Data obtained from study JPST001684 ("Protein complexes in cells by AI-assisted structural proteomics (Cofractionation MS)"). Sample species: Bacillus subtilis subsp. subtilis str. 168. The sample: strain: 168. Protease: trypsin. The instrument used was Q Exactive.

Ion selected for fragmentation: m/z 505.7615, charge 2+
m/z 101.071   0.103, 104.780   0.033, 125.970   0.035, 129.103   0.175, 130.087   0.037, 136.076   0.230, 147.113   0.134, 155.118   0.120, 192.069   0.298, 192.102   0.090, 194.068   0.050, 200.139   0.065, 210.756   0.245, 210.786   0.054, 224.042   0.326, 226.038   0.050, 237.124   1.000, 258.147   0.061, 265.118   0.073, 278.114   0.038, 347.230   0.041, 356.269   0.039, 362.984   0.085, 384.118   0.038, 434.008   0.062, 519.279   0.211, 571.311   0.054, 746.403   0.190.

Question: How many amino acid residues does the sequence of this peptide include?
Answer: It contains 9 residues.

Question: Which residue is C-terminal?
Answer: Lysine, K.

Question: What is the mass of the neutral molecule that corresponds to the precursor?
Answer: A neutral mass of 1009.508 Da follows from (m/z − 1.00728) × 2.

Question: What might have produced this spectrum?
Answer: TYNIGDTVK [95%]

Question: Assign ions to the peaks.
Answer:
y1 +K: 147.113
y3 +TV: 347.230
y5 +GD: 519.279
y7 +NI: 746.403
b2 +TY: 265.118
y1-18: 129.103
y1-17: 130.087
a2: 237.124
int. YN: 278.114
imm. Y: 136.076